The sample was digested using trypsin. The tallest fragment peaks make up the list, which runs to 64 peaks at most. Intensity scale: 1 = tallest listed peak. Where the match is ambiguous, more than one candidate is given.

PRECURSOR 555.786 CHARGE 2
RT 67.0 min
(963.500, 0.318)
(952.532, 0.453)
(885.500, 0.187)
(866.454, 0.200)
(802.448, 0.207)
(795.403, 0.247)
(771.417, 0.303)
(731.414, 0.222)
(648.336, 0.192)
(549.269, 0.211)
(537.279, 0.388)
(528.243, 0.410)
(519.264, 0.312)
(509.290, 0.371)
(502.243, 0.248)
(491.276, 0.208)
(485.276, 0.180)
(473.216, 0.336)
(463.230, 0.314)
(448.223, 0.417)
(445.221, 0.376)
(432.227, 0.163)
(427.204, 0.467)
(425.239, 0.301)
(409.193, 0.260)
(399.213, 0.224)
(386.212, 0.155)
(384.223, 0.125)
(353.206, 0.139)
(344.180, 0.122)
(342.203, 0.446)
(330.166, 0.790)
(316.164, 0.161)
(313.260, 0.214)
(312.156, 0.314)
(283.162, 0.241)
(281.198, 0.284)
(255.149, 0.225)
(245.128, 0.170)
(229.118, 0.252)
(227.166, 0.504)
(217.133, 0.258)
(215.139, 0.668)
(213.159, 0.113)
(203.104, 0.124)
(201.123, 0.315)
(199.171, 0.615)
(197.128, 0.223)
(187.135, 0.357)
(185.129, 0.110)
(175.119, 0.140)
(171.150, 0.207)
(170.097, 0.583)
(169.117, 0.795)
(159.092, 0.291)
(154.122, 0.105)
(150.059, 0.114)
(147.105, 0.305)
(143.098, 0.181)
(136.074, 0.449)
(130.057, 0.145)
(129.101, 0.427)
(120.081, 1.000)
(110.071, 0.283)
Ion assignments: y4 (448.223), y5 +T (549.269), y6 +V (648.336), y7 +F (795.403), y8 +A (866.454), y9 +P (963.500), b2 +FP (245.128), b3 +A (316.164), b4 +F (463.230), y1-H2O (129.101), y4-CH4SO (384.223), y8-CH4SO (802.448), b4-H2O (445.221), a2 (217.133), imm F (120.081)
Potential peptides:
1) FPAFVTPM(ox)GK, very likely, 90%
2) FPAFVTP(ox)MGK, long shot, 10%
Modified residues: oxidation on M8
Explained intensity: 24%
Bond coverage: 6 of 9
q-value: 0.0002
Precursor neutral mass: 1109.557 Da
Specificity: one end was not made by the enzyme
Order not fixed by the main ion series: P7-K10